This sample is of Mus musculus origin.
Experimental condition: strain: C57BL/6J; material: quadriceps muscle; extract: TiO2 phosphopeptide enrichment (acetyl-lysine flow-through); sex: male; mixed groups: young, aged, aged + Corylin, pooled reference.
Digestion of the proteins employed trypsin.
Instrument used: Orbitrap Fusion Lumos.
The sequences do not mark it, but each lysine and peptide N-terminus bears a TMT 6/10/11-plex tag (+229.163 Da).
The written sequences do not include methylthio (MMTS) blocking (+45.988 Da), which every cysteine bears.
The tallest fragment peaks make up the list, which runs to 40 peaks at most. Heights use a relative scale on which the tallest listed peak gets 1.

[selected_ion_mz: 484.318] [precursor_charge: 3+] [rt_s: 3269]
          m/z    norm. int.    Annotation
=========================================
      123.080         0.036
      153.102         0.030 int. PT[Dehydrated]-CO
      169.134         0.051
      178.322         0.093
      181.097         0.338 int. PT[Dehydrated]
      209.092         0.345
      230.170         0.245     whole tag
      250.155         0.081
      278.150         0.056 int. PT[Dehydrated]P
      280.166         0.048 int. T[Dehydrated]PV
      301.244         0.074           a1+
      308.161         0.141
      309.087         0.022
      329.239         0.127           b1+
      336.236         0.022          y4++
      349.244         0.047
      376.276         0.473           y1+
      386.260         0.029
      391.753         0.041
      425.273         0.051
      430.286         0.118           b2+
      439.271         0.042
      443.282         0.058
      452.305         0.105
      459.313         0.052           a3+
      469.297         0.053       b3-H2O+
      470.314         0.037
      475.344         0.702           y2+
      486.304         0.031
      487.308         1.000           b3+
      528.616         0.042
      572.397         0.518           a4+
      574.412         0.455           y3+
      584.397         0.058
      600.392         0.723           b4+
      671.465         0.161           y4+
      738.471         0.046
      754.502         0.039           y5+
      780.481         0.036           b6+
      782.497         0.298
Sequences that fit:
* VTGIPT[Dehydrated]PVVK 0.90
Modified residues: dehydration on T6; Elemental formula: C63[13C]8H121N13[15N]2O16; Explained intensity: 76%; Backbone bonds with an ion: 9 of 9; From protein: Titin (Ttn, A2ASS6); Organism: Mus musculus; Observed mass: 1449.932 Da; Order not shown by the fragments: none